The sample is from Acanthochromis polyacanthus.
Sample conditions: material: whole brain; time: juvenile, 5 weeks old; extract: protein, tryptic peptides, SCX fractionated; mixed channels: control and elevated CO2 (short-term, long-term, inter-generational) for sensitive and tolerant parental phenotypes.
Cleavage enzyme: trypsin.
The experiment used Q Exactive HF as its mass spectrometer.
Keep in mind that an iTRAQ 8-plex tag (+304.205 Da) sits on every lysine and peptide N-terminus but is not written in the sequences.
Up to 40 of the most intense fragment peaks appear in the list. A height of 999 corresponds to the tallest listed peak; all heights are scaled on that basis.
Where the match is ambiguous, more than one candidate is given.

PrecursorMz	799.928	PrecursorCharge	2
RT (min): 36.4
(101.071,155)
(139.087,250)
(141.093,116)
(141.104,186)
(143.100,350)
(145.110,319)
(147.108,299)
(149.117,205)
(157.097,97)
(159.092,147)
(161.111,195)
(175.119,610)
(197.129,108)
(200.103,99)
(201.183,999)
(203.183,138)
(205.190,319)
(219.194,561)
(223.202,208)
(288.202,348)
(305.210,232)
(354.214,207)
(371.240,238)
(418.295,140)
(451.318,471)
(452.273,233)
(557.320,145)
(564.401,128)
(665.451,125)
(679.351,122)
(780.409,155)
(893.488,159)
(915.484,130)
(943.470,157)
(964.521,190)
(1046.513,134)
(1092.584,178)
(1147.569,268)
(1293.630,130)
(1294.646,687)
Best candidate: FTMMQVWPVR (prob. 0.99)
Chemical formula: C67[13C]7H115N18[15N]O16S2 | Bonds covered: 7 of 9 | Precursor neutral mass: 1597.841 Da | Stretches of unproven order: M4-Q5, P8-V9
Fragment assignments: y1+ at 175.119 | y9+ at 1147.569 | y3+ at 371.240 | b1+ at 452.273 | tag ion at 305.210 | y3-NH3+ at 354.214 | b5+ at 943.470 | Imm-Q at 101.071 | Imm-W at 159.092 | y4+ at 557.320 | y8+ at 1046.513 | y7+ at 915.484